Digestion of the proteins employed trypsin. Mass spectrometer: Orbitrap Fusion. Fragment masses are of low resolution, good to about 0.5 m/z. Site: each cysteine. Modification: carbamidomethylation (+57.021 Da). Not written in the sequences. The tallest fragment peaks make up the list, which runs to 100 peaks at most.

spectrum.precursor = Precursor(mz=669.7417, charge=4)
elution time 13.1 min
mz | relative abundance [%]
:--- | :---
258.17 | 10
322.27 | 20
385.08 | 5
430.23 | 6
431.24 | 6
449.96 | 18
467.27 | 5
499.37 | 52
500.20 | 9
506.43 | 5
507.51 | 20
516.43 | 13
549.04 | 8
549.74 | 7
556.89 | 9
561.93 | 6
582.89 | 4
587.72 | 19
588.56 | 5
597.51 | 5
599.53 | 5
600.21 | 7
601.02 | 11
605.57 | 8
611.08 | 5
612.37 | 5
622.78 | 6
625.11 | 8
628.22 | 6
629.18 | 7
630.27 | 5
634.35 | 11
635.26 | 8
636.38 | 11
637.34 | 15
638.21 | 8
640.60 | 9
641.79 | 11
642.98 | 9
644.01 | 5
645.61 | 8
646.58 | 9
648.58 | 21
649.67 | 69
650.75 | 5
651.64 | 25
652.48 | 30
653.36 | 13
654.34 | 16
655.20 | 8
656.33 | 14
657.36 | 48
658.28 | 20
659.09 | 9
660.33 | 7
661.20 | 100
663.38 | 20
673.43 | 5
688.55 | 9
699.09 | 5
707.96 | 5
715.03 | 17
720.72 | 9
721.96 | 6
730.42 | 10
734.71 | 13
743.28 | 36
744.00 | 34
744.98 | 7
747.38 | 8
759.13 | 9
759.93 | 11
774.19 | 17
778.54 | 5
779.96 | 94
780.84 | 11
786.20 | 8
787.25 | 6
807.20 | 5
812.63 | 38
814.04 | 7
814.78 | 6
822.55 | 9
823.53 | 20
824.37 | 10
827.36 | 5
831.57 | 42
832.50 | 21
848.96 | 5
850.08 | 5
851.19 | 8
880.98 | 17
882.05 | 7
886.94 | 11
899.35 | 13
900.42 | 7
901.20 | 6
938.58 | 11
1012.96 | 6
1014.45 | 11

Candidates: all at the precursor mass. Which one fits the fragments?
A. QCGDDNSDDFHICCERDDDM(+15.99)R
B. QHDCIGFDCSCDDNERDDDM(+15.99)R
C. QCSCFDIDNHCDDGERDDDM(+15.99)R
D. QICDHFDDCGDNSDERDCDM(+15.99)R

D; QICDHFDDCGDNSDERDCDM(+15.99)R.

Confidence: confident
Ion assignments:
499.37: y7^2
657.36: y10^2
831.57: b14-H2O^2
812.63: y19^3
743.28: y12^2
823.53: y13^2
322.27: y2
715.03: y11^2
880.98: y14^2
654.34: b5
637.34: b5-NH3
516.43: b8^2
899.35: b7-NH3
938.58: y15^2
1014.45: b8-NH3
730.42: b12-H2O^2
556.89: y8^2
655.20: b5 iso1
625.11: b10^2
638.21: b5-NH3 iso1
900.42: b7-NH3 iso1